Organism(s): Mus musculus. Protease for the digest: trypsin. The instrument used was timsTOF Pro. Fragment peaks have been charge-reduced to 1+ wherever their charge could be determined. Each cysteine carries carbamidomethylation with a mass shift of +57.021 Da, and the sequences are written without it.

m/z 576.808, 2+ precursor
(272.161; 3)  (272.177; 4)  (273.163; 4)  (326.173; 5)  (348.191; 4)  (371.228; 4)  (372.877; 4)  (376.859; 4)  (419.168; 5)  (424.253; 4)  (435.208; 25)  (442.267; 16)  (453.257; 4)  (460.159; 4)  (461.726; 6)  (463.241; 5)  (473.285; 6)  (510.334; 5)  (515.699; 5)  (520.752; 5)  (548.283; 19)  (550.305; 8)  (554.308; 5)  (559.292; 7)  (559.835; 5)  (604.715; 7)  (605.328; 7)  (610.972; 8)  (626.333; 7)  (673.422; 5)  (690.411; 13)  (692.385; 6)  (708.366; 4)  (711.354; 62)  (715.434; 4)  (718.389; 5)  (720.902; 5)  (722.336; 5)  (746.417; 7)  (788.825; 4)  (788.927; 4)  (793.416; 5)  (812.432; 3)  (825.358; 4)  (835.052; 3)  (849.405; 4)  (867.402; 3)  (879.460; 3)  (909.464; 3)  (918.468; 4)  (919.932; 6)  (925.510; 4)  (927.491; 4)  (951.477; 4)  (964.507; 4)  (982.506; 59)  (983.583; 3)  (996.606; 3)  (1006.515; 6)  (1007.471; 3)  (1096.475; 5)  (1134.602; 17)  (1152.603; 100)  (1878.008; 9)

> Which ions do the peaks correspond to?
y3+ +CQK (435.21); y4+ +I (548.28); y5+ +Y (711.35); y6++ +K(hib) (463.24); y7+ +G (982.51); b4+ (442.27); b5+ +Y (605.33); b8+ +ICQ (1006.52); b4-H2O+ (424.25)

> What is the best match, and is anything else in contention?
GLGK(hib)YICQK [high]

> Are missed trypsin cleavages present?
The peptide contains none.